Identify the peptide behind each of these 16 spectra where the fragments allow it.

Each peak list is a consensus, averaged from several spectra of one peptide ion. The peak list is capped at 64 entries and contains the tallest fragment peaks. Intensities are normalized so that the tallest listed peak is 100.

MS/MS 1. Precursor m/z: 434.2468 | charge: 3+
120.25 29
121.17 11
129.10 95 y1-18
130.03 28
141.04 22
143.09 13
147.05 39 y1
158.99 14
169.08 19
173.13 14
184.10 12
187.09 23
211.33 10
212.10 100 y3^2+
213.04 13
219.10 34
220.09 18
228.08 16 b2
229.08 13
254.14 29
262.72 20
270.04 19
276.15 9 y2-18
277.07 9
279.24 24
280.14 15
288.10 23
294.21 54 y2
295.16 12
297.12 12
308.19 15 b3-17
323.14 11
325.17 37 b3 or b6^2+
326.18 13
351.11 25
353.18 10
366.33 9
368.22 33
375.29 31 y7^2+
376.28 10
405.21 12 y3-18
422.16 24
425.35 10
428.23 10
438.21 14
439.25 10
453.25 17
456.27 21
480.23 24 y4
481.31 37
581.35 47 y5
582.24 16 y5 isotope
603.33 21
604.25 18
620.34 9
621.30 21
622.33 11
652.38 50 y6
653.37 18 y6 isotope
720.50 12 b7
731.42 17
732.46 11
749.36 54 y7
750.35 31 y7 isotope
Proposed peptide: VKPNIPATGEFK - firm

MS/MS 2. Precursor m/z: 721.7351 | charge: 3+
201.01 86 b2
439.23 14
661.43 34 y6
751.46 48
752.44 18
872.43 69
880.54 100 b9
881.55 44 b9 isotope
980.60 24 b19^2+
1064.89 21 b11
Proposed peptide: SIIPPGTTLLAEVPLLDNN(+0.98)GK - tentative; else SIIPPGTTLLAEVPLLDN(+0.98)NGK - speculative
These differ only in where the modification sits.

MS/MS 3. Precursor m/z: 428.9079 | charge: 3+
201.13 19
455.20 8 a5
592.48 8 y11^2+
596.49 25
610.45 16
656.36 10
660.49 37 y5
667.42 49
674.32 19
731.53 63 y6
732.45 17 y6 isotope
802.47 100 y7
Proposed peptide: TPGNIAAIRPM(+15.99)K - good

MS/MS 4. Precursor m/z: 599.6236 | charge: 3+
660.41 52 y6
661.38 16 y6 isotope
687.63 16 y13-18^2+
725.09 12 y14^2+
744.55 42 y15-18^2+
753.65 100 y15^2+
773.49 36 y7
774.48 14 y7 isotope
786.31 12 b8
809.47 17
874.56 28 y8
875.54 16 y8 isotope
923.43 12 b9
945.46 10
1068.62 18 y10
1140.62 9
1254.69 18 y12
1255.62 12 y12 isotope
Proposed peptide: YQGGHN(+0.98)AGHTLVIN(+0.98)GEK - firm

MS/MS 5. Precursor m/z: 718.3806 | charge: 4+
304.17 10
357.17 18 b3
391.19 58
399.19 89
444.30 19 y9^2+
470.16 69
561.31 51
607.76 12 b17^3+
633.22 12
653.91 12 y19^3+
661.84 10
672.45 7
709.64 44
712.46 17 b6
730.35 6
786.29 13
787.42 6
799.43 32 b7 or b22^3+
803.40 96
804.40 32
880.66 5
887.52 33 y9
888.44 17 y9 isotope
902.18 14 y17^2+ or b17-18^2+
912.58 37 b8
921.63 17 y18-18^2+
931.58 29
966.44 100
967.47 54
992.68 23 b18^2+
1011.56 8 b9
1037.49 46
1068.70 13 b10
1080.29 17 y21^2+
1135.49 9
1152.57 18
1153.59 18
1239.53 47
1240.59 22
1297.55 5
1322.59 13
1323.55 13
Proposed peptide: RVTELLSLVGLGDKHDSYPSNLSGGQK - good

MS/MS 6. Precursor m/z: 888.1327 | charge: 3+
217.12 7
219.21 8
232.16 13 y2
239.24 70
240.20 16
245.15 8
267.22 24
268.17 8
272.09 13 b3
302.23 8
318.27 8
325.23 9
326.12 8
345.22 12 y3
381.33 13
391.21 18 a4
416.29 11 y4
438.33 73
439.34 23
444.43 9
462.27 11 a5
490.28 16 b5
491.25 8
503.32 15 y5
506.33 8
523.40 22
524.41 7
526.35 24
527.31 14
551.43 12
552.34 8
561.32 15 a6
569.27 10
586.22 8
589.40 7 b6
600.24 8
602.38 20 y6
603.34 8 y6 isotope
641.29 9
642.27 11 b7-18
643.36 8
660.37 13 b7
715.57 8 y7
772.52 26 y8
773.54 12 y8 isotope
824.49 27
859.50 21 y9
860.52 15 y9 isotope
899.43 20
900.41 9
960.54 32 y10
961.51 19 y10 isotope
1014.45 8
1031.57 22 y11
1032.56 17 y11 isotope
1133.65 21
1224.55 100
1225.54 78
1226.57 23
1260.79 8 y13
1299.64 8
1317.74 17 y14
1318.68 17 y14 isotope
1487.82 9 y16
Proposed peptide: VGDFAVAVGN(+0.98)PFGLGQTATSGIVSALGR - firm

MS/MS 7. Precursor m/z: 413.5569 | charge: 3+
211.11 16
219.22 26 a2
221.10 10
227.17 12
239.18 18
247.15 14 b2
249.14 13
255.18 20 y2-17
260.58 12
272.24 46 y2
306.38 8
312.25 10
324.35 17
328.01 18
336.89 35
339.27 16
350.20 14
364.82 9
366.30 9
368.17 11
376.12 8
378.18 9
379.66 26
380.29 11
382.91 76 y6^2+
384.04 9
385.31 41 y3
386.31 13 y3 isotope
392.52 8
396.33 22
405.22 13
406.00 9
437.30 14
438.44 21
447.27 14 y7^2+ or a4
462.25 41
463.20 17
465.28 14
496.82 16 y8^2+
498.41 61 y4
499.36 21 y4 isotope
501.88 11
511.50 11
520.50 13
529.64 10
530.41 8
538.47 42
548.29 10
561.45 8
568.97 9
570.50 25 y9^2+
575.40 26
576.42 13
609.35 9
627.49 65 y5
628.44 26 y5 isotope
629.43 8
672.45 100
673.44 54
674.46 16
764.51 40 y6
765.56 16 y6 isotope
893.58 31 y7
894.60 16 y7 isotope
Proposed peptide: VM(+15.99)VEHEILPR - firm

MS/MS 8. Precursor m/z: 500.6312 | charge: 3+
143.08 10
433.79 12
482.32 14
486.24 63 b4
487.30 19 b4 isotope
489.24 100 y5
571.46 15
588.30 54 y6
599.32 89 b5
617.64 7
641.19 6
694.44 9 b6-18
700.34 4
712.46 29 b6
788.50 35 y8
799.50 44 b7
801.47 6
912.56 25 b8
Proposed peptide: RVTELLSLVGLGDK - good

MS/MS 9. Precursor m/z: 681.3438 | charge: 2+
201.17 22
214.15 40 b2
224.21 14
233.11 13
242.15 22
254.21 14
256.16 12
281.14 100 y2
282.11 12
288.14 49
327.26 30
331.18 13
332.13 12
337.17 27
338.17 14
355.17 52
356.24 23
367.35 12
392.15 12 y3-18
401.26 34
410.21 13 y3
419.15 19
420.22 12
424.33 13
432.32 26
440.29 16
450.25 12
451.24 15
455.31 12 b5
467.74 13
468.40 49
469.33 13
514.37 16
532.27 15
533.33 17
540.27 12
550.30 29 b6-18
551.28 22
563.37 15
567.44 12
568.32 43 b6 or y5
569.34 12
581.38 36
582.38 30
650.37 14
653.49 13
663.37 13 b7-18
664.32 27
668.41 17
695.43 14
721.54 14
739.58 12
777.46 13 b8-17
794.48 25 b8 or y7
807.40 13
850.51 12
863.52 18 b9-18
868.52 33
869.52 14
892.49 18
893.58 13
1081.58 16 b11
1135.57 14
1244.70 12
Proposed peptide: VNPGSIILSAEMM - firm

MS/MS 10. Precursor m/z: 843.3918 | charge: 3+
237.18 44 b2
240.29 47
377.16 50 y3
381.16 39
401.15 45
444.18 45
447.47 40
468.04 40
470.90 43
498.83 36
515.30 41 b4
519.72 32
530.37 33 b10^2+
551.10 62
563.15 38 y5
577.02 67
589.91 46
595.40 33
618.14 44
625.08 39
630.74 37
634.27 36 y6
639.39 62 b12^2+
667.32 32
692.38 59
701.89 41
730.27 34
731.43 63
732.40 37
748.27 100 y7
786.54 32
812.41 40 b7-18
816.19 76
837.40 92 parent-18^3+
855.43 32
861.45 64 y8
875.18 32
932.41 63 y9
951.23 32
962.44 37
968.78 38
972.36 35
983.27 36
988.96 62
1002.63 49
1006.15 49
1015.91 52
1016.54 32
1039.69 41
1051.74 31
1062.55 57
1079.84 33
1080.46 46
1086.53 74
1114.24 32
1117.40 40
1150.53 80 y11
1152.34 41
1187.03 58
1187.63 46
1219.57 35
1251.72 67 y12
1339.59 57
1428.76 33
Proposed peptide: VHYDTTLN(+0.98)GGFATAM(+15.99)ALNADATEK - firm

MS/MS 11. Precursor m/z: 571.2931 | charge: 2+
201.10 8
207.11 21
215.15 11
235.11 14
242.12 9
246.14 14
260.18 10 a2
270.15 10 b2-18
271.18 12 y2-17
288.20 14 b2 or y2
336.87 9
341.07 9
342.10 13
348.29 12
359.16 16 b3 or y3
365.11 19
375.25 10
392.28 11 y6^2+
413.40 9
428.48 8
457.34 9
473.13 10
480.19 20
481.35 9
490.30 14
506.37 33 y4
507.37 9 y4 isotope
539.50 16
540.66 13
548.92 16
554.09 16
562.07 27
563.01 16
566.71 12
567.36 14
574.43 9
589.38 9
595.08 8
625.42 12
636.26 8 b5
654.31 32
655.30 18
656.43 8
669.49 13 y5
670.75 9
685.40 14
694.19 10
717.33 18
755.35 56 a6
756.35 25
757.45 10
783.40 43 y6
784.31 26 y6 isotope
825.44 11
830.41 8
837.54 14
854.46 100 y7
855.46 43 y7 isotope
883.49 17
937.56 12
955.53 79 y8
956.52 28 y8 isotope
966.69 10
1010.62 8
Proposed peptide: WTANYFALR - firm

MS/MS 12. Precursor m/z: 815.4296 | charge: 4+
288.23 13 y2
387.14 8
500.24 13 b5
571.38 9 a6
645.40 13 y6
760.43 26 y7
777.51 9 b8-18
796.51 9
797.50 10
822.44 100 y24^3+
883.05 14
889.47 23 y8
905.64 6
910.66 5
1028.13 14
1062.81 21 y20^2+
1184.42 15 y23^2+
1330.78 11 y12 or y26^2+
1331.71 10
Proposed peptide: VIGTEVPVPGGEASAIQSVHITQVEDAANTLR - good

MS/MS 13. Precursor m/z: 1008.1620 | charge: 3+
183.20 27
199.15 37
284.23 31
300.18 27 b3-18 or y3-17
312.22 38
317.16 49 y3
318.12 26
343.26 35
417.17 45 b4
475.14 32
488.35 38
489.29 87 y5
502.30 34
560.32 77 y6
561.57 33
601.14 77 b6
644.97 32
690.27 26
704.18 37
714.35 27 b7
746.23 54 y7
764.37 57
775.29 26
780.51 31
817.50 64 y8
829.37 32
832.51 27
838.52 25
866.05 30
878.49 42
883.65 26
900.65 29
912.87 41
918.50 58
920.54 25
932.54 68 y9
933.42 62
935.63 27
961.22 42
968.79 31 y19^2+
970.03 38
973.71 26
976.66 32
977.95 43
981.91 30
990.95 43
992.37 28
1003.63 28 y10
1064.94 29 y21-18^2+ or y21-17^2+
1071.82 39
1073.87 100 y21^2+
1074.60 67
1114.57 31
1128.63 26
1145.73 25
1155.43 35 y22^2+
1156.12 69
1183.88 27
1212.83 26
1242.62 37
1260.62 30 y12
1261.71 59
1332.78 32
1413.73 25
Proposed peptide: TSEVIAIYPITPSSTMAEQADAWAGN(+0.98)GLK - firm

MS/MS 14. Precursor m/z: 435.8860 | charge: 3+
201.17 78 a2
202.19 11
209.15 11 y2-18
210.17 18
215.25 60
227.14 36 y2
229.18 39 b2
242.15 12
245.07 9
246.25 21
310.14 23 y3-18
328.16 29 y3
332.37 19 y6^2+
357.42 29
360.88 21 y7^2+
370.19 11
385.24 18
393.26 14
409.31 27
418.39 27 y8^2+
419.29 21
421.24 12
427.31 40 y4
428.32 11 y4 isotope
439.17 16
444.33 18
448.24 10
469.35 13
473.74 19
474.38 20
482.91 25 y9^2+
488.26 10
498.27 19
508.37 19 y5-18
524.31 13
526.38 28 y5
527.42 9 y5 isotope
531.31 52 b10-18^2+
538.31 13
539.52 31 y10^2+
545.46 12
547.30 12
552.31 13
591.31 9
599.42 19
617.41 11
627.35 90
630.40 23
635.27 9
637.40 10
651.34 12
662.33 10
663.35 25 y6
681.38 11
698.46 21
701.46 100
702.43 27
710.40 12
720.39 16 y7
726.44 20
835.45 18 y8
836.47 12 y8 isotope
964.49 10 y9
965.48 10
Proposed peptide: VELEN(+0.98)GHVVTAH - firm

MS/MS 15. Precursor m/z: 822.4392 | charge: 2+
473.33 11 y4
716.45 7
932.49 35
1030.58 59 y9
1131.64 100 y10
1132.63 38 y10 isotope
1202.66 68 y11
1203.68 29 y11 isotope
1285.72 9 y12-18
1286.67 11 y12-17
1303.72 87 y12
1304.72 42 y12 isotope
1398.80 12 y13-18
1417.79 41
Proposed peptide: VQLTATVSENQLGQR - good

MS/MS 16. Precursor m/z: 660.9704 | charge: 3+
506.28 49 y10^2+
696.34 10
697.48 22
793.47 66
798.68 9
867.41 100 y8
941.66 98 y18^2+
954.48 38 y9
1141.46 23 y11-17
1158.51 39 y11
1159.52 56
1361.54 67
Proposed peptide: VALLSHSN(+0.98)FGSSDC(+57.02)PSSSK - good

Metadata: Sampled organism(s): Escherichia coli. Peptide fragmentation: HCD. Fragment masses are of low resolution, good to about 0.5 m/z.